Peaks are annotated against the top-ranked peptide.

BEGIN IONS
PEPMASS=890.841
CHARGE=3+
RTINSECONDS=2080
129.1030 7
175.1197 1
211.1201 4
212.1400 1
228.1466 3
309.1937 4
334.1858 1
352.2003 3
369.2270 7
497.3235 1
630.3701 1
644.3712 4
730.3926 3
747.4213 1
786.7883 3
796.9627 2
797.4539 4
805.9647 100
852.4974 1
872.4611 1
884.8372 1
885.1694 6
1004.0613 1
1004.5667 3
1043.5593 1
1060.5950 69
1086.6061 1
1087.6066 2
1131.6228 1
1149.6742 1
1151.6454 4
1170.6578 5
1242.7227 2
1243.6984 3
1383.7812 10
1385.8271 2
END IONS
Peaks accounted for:
y1 175.1197
y3 369.2270
y4 497.3235
y7 852.4974
y9 1086.6061
y12 1383.7812
y14++ 805.9647
y18++ 1004.0613
b11 1060.5950
b12 1131.6228
b13++ 644.3712
b21++ 1087.6066
b22++ 1151.6454
y3-NH3 352.2003
y14-H2O++ 796.9627
y14-NH3++ 797.4539
y21-NH3++ 1170.6578
b11-NH3 1043.5593
precursor-H2O+++ 884.8372
precursor-NH3+++ 885.1694
int. AR 228.1466
y18++ iso1 1004.5667
Interpretation: GGAKPPRPALDARPSLYAQVQKPPR (probable)
PTMs: none | Molecular formula: C119H196N38O32 | Theoretical neutral mass: 2669.4878 Da | Matched intensity: 87% | Bonds covered: 9 of 24 | Protein match: Cadherin-5 (CDH5, P33151) | Location: 669-693 | Organism: Homo sapiens | Precursor neutral mass: 2669.501 Da

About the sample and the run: The sample under study is from Homo sapiens. Cleavage enzyme: trypsin. Fragmentation mode: HCD.